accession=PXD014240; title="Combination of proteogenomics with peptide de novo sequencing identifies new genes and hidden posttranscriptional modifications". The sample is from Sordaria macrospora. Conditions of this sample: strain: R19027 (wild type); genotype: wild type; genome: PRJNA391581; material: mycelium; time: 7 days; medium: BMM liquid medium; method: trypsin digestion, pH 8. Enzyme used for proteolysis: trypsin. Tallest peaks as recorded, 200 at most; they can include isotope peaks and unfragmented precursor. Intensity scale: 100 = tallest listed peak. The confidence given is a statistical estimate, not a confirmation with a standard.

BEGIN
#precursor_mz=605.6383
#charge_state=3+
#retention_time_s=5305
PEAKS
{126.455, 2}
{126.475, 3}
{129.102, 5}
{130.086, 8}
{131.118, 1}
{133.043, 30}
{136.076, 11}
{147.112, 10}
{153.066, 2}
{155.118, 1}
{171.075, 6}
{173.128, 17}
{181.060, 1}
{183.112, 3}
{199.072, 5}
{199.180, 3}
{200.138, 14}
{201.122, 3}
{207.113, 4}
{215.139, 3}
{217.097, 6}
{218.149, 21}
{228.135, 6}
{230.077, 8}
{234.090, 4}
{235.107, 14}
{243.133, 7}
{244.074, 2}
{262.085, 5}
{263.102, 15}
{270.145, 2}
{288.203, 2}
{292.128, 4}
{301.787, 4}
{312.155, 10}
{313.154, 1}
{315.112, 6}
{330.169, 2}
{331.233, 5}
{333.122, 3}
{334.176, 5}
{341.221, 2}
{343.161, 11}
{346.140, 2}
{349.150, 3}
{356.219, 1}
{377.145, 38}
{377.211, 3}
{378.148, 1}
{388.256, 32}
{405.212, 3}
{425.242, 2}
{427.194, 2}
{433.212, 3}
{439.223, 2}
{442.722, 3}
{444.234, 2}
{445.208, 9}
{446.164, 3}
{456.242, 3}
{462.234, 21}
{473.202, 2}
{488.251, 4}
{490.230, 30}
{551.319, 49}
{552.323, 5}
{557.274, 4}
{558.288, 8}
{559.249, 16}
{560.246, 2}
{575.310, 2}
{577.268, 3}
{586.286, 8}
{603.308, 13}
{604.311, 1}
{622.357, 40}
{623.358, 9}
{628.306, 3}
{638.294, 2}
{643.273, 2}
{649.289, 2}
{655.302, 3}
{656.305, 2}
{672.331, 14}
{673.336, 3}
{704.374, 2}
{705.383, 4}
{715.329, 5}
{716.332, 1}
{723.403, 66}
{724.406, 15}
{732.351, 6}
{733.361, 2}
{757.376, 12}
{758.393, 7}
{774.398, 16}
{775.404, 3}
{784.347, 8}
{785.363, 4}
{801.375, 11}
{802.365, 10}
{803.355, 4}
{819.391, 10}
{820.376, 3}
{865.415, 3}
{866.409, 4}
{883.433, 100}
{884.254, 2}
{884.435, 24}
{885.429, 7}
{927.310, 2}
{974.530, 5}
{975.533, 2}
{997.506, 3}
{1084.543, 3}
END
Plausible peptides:
1) FDNILESIC(cam)TAYGLAK [99%]
Modifications: carbamidomethylation on C9
Mass error: +0.6 ppm
Bond coverage: 14 of 15
Order taken from the database: F1-D2
Peak identities: y_1 = 147.11, y_2 = 218.15, y_3 = 331.23, y_4 = 388.26, y_5 = 551.32, y_6 = 622.36, y_7 = 723.40, y_8 = 883.43, b_2 = 263.10, b_3 = 377.15, b_4 = 490.23, b_5 = 603.31, b_6 = 732.35, b_7 = 819.39, y_1-H2O = 129.10, y_1-NH3 = 130.09, y_2-H2O = 200.14, y_2-NH3 = 201.12, y_8-H2O = 865.42, y_8-NH3 = 866.41, y_8-H2O++ = 433.21, b_4-NH3 = 473.20, b_5-NH3 = 586.29, b_6-NH3 = 715.33, b_7-H2O = 801.38, b_7-NH3 = 802.37, a_2 = 235.11, a_3 = 349.15, a_4 = 462.23, int(LE-CO) = 215.14, int(NI) = 228.14, int(DN) = 230.08, int(C(cam)T-CO) = 234.09, int(LE) = 243.13, int(C(cam)T-H2O) = 244.07, int(C(cam)T) = 262.09, int(AYG) = 292.13, int(C(cam)TA-H2O) = 315.11, int(C(cam)TA) = 333.12, int(YGL) = 334.18, int(NIL) = 341.22, int(DNI) = 343.16, int(ILE) = 356.22, int(AYGL) = 405.21, int(DNIL) = 456.24, immonium C(cam) = 133.04, immonium Y = 136.08, b_3 isotope = 378.15, y_5 isotope = 552.32, b_5 isotope = 604.31, y_6 isotope = 623.36, b_6-NH3 isotope = 716.33, y_7 isotope = 724.41, b_6 isotope = 733.36, y_8 isotope = 884.44